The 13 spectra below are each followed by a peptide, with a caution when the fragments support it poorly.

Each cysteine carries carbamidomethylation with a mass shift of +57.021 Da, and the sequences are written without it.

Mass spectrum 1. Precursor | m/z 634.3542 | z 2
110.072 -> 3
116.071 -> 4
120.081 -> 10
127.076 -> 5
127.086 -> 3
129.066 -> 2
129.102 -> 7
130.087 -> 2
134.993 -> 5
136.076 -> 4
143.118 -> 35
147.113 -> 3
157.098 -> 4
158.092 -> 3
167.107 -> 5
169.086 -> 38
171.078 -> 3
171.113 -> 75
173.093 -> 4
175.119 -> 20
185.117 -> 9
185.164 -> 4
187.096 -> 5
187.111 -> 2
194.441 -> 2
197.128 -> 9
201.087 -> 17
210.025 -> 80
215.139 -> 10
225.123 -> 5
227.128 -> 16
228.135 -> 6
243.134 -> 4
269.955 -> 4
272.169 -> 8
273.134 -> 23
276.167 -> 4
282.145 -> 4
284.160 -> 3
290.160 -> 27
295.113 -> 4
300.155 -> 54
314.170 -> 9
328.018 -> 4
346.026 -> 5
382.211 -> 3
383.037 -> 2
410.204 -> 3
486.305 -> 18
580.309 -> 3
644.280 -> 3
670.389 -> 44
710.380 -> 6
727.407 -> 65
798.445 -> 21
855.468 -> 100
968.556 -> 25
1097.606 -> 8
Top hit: VAELGAGPSPITR (confidence 99%)
Chemical formula: C55H94N16O18
Explained intensity: 64%
Observed mass: 1266.694 Da
Residues the ladder does not order: V1-A2, P8-S9, P10-I11
Labelled peaks: 175.119 y1, 276.167 y2, 486.305 y4, 670.389 y6, 727.407 y7, 798.445 y8, 855.468 y9, 968.556 y10, 1097.606 y11, 171.113 b2, 300.155 b3, 158.092 y1-NH3, 710.380 y7-NH3, 282.145 b3-H2O, 580.309 b7-H2O, 143.118 a2, 129.066 internal-GA, 173.093 internal-AE-CO, 197.128 internal-IT-H2O, 201.087 internal-AE, 215.139 internal-IT, 225.123 internal-EL-H2O, 243.134 internal-EL, 314.170 internal-AEL

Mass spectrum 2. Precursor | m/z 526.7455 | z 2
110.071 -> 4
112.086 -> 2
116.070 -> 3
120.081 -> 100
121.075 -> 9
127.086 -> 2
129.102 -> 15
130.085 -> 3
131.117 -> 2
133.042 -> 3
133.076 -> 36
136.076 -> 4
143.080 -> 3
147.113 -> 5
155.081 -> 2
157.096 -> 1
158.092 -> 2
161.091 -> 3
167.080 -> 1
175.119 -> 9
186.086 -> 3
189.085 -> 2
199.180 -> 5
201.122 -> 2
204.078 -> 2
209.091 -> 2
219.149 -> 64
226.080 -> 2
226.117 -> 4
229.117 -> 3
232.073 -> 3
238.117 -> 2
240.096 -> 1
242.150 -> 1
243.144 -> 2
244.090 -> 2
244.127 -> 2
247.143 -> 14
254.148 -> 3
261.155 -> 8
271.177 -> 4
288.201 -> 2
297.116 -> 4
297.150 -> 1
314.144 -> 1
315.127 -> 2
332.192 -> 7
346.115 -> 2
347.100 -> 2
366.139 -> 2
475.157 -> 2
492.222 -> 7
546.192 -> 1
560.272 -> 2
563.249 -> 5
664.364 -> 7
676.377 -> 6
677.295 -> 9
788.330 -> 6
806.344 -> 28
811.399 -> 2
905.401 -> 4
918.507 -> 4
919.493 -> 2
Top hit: FVENACANK (confidence 99%)
Chemical formula: C44H69N13O15S
Explained intensity: 67%
Species: Synechococcus elongatus
Observed mass: 1051.476 Da
Residues the ladder does not order: F1-V2, N4-A5
Labelled peaks: 147.113 y1, 261.155 y2, 332.192 y3, 492.222 y4, 677.295 y6, 806.344 y7, 247.143 b2, 129.102 y1-H2O, 130.085 y1-NH3, 243.144 y2-H2O, 244.127 y2-NH3, 788.330 y7-H2O, 219.149 a2, 158.092 internal-NA-CO, 186.086 internal-NA, 201.122 internal-VE-CO, 204.078 internal-AC-CO, 226.080 internal-EN-H2O, 229.117 internal-VE, 232.073 internal-AC, 244.090 internal-EN, 297.116 internal-ENA-H2O, 315.127 internal-ENA, 346.115 internal-NAC, 475.157 internal-ENAC, 120.081 imm F, 133.042 imm C(cam)

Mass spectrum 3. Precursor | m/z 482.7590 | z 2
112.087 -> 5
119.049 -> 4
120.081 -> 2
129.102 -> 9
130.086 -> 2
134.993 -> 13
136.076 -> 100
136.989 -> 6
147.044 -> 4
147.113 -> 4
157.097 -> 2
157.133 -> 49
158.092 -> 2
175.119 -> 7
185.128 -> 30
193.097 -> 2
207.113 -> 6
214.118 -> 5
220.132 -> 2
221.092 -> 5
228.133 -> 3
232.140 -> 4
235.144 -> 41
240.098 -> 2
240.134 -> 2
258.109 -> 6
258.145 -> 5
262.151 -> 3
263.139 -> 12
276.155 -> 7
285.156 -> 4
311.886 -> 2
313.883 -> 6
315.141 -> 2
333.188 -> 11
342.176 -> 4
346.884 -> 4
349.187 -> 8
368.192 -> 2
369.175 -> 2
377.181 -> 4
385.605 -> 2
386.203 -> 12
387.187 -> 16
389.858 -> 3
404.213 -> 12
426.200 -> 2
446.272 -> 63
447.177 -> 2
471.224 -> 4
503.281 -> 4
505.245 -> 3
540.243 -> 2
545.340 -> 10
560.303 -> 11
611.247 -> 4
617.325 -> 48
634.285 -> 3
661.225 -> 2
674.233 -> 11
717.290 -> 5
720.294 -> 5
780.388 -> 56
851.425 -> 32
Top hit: IAYGGVQEK (confidence 99%)
Chemical formula: C43H69N11O14
Explained intensity: 62%
Observed mass: 963.503 Da
Residues the ladder does not order: none
Labelled peaks: 147.113 y1, 276.155 y2, 404.213 y3, 503.281 y4, 560.303 y5, 617.325 y6, 780.388 y7, 851.425 y8, 185.128 b2, 129.102 y1-H2O, 130.086 y1-NH3, 258.145 y2-H2O, 386.203 y3-H2O, 387.187 y3-NH3, 157.133 a2, 157.097 internal-GV, 193.097 internal-YG-CO, 214.118 internal-GGV, 221.092 internal-YG, 228.133 internal-VQ, 240.098 internal-QE-H2O, 258.109 internal-QE, 285.156 internal-GVQ, 342.176 internal-GGVQ, 377.181 internal-YGGV, 136.076 imm Y

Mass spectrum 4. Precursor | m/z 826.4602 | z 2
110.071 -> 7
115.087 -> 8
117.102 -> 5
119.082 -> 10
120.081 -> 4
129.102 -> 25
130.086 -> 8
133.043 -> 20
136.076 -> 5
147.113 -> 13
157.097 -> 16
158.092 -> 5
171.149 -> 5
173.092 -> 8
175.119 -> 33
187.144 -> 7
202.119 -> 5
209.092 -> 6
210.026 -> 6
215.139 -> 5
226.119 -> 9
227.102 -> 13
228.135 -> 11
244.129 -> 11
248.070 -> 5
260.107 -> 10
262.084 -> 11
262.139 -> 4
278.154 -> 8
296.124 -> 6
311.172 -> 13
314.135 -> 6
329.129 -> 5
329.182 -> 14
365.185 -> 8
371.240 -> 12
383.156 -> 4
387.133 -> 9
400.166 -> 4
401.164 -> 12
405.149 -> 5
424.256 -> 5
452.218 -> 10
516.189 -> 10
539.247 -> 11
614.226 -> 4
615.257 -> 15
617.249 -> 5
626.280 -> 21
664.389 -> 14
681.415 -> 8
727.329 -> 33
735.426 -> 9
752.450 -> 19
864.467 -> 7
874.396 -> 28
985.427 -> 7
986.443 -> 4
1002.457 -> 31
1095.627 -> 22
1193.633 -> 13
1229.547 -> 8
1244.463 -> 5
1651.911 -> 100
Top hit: GVATIDTIEAPGRPVR (confidence 99%)
Chemical formula: C71H122N22O23
Explained intensity: 44%
Species: Synechococcus elongatus
Observed mass: 1650.906 Da
Residues the ladder does not order: G1-V2, I5-D6, T7-E9, P11-R13, P14-V15
Labelled peaks: 175.119 y1, 371.240 y3, 681.415 y6, 752.450 y7, 1095.627 y10, 157.097 b2, 228.135 b3, 329.182 b4, 158.092 y1-NH3, 664.389 y6-NH3, 735.426 y7-NH3, 864.467 y8-NH3, 1193.633 y11-NH3, 311.172 b4-H2O, 424.256 b5-H2O, 129.102 a2, 1651.911 precursor, 226.119 internal-APG

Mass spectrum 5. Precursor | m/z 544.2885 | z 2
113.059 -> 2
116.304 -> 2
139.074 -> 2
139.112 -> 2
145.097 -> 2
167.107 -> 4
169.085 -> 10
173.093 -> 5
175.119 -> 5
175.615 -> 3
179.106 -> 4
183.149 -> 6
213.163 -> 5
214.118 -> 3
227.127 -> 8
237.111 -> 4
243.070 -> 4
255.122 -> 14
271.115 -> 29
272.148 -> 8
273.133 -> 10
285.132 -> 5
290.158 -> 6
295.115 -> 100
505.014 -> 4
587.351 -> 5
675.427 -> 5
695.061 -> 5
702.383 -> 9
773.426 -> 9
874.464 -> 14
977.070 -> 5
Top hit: GGVTADLEGLR (confidence 90%)
Chemical formula: C45H78N14O17
Explained intensity: 15%
Species: Synechococcus elongatus
Observed mass: 1086.562 Da
Residues the ladder does not order: G1-V3, L7-L10
Labelled peaks: 175.119 y1, 587.351 y5, 702.383 y6, 773.426 y7, 874.464 y8, 214.118 b3

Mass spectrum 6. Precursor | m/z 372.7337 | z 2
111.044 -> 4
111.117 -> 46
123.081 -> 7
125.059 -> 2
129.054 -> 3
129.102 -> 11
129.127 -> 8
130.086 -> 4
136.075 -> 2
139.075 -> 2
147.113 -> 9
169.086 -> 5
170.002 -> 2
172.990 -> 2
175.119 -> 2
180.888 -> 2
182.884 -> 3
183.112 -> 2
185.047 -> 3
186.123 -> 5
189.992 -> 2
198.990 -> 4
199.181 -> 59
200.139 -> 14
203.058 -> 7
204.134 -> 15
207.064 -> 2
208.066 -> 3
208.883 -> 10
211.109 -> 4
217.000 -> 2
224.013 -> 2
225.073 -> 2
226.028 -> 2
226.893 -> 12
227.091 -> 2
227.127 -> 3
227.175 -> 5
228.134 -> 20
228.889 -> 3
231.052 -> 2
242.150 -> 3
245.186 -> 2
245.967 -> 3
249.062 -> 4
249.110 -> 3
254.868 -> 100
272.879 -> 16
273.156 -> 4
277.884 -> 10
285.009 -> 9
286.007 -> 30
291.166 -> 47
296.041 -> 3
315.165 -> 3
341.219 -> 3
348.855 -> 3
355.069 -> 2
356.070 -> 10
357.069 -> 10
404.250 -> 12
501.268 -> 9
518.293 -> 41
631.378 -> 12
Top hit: LINLSGK (confidence 99%)
Chemical formula: C33H61N9O10
Explained intensity: 37%
Observed mass: 743.453 Da
Residues the ladder does not order: none
Labelled peaks: 147.113 y1, 204.134 y2, 291.166 y3, 404.250 y4, 518.293 y5, 631.378 y6, 227.175 b2, 341.219 b3, 129.102 y1-H2O, 130.086 y1-NH3, 186.123 y2-H2O, 273.156 y3-H2O, 501.268 y5-NH3, 199.181 a2, 315.165 internal-NLS

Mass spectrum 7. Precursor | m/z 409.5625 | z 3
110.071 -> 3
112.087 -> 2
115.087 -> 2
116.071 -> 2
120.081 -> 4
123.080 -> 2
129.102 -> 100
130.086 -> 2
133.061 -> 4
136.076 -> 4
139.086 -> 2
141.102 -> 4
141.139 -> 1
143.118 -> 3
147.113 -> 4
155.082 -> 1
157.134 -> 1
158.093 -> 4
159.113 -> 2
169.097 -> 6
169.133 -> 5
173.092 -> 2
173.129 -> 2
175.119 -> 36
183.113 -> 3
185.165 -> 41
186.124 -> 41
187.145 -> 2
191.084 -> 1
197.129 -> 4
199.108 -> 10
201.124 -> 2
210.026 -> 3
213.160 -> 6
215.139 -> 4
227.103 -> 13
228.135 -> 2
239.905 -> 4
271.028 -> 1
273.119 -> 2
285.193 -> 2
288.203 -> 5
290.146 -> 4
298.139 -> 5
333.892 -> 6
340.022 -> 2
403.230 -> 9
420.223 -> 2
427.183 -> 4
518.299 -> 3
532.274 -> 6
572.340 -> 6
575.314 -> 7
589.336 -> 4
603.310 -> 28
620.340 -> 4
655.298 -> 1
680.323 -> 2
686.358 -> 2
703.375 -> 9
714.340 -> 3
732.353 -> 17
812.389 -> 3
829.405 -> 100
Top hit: LVGKPEAEIDR (confidence 99%)
Chemical formula: C53H91N15O18
Explained intensity: 59%
Observed mass: 1225.666 Da
Residues the ladder does not order: L1-V2, G3-K4
Labelled peaks: 175.119 y1, 290.146 y2, 403.230 y3, 532.274 y4, 603.310 y5, 732.353 y6, 829.405 y7, 213.160 b2, 158.093 y1-NH3, 273.119 y2-NH3, 714.340 y6-H2O, 185.165 a2, 186.124 internal-GK, 199.108 internal-PE-CO, 227.103 internal-PE, 285.193 internal-VGK, 298.139 internal-PEA, 427.183 internal-PEAE, 655.298 internal-PEAEID, 112.087 imm R-NH3

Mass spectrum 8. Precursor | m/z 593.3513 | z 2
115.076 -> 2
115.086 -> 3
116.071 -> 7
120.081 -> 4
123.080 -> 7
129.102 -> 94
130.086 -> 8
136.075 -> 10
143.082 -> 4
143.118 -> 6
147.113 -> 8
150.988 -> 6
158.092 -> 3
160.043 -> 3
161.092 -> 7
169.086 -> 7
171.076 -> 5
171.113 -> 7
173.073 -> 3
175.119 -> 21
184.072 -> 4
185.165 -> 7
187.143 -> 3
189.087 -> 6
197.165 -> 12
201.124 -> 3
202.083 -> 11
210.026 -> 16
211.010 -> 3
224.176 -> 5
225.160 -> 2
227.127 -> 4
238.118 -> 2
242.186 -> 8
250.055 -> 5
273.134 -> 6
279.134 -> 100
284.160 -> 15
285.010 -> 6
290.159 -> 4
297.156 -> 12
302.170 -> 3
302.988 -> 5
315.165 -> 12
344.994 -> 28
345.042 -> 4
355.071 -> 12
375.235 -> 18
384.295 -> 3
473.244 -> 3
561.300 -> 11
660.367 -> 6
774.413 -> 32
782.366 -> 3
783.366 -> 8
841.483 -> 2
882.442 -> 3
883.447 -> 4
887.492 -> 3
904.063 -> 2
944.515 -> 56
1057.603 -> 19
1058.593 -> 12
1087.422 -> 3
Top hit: KLGLNVADTVR (confidence 99%)
Chemical formula: C51H92N16O16
Explained intensity: 26%
Observed mass: 1184.688 Da
Residues the ladder does not order: A7-D8, T9-V10
Labelled peaks: 175.119 y1, 375.235 y3, 561.300 y5, 660.367 y6, 774.413 y7, 887.492 y8, 944.515 y9, 1057.603 y10, 242.186 b2, 158.092 y1-NH3, 224.176 b2-H2O, 225.160 b2-NH3

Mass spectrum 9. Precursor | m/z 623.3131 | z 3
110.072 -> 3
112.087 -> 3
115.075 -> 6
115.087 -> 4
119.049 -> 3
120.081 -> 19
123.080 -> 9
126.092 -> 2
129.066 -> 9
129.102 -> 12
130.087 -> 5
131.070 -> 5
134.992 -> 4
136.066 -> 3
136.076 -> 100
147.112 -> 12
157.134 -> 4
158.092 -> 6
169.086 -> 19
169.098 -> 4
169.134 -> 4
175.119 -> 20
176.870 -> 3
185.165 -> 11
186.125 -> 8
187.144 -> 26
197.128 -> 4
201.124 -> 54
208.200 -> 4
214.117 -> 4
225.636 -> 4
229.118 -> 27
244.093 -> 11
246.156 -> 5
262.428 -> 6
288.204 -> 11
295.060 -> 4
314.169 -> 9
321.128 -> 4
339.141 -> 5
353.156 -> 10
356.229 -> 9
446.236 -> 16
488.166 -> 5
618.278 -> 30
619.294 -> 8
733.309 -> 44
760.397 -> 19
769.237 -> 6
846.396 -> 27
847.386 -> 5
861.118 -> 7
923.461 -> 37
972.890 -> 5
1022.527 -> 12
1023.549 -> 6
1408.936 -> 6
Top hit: KGVAFQEYVIDGDEAAR (confidence 99%)
Chemical formula: C82H126N22O28
Explained intensity: 62%
Species: Synechococcus elongatus
Observed mass: 1866.917 Da
Residues the ladder does not order: K1-G2, V3-A4, F5-E7, G12-D13, E14-A15
Labelled peaks: 175.119 y1, 246.156 y2, 446.236 y4, 618.278 y6, 733.309 y7, 846.396 y8, 186.125 b2, 356.229 b4, 760.397 b7, 923.461 b8, 1022.527 b9, 158.092 y1-NH3, 169.098 b2-NH3, 201.124 internal-ID-CO, 229.118 internal-ID, 112.087 imm R-NH3, 120.081 imm F, 136.076 imm Y

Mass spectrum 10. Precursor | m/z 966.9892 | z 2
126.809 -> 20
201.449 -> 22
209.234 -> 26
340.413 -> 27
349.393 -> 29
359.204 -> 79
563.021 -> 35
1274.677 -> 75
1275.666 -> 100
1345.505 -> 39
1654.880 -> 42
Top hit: TENAAATPATEFAVTVPSR (confidence 60%)
Observed mass: 1931.964 Da
Labelled peaks: 359.204 y3, 1274.677 y12

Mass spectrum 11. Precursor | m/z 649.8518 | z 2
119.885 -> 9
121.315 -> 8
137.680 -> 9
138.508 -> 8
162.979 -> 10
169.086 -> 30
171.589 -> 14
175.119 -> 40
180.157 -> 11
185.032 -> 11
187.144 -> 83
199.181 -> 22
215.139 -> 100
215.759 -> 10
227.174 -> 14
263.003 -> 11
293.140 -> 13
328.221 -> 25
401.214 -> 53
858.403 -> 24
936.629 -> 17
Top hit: TLLLGVGEDPER (confidence 90%)
Chemical formula: C56H95N15O20
Explained intensity: 69%
Species: Synechococcus elongatus
Observed mass: 1297.689 Da
Residues the ladder does not order: T1-L2, G5-D9, P10-E11
Labelled peaks: 175.119 y1, 401.214 y3, 858.403 y8, 215.139 b2, 328.221 b3, 187.144 a2, 199.181 internal-LL-CO, 227.174 internal-LL

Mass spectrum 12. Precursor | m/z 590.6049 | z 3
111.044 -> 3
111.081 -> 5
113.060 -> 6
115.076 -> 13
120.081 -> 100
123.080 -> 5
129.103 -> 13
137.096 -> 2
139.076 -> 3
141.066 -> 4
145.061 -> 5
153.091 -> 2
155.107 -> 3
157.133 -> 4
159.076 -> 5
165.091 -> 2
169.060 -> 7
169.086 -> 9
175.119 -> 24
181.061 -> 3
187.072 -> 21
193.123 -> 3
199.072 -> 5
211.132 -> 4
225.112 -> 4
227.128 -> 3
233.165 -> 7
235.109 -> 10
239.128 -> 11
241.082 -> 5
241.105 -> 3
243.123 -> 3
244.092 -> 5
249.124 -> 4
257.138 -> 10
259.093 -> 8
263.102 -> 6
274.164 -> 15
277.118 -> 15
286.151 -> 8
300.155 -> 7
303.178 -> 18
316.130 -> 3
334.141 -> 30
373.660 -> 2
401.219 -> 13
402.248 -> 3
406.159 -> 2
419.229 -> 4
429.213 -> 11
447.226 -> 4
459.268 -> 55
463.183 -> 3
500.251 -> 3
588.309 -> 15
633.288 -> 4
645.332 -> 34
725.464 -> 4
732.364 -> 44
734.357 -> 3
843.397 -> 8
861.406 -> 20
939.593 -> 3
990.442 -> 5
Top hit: EGFIADFEESGEGVQR (confidence 99%)
Chemical formula: C76H112N20O29
Explained intensity: 74%
Species: Synechococcus elongatus
Observed mass: 1768.793 Da
Residues the ladder does not order: E1-G2, A5-D6
Labelled peaks: 175.119 y1, 303.178 y2, 402.248 y3, 459.268 y4, 588.309 y5, 645.332 y6, 732.364 y7, 861.406 y8, 990.442 y9, 187.072 b2, 334.141 b3, 447.226 b4, 633.288 b6, 286.151 y2-NH3, 843.397 y8-H2O, 169.060 b2-H2O, 316.130 b3-H2O, 429.213 b4-H2O, 500.251 b5-H2O, 159.076 a2, 419.229 a4, 145.061 internal-SG, 235.109 internal-DF-CO, 241.082 internal-EE-H2O, 244.092 internal-GEG, 249.124 internal-FE-CO, 259.093 internal-EE, 263.102 internal-DF, 277.118 internal-FE, 300.155 internal-IAD, 406.159 internal-FEE, 463.183 internal-ADFE, 120.081 imm F

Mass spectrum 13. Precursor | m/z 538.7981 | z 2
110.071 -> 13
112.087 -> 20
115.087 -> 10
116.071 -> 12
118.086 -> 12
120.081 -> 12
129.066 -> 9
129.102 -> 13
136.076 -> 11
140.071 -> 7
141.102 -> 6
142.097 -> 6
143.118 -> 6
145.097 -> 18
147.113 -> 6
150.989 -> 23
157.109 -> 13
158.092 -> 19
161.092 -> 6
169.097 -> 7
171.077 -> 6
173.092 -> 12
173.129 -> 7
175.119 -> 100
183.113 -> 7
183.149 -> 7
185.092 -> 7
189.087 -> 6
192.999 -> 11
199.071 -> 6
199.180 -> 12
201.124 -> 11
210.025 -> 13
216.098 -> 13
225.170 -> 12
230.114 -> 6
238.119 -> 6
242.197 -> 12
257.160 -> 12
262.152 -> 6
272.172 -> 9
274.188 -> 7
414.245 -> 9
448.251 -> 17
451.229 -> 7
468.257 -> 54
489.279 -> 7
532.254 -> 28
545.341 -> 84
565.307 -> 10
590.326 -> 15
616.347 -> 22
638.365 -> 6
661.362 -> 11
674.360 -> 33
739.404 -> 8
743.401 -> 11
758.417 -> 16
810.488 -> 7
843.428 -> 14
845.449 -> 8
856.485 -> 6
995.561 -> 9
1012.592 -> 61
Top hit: RLM(ox)DIGTVR (confidence 90%)
Chemical formula: C44H81N15O14S
Explained intensity: 40%
Species: Synechococcus elongatus
Observed mass: 1075.582 Da
Residues the ladder does not order: R1-D4, I5-T7
Labelled peaks: 175.119 y1, 274.188 y2, 545.341 y5, 532.254 b4, 157.109 y1-H2O, 158.092 y1-NH3, 257.160 y2-NH3, 414.245 y4-H2O, 743.401 y7-CH4SO, 856.485 y8-CH4SO, 468.257 b4-CH4SO, 638.365 b6-CH4SO, 242.197 a2, 112.087 imm R-NH3

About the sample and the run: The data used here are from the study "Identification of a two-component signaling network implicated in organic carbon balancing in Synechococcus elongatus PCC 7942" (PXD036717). Species of origin: Synechococcus elongatus PCC 7942 = FACHB-805. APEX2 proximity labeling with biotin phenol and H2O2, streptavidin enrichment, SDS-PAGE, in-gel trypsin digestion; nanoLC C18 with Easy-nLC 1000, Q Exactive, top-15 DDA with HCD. Protein digestion was performed with trypsin. Acquisition was done on Q Exactive. Processing: isotope clusters collapsed and converted to charge 1; other peaks left as measured.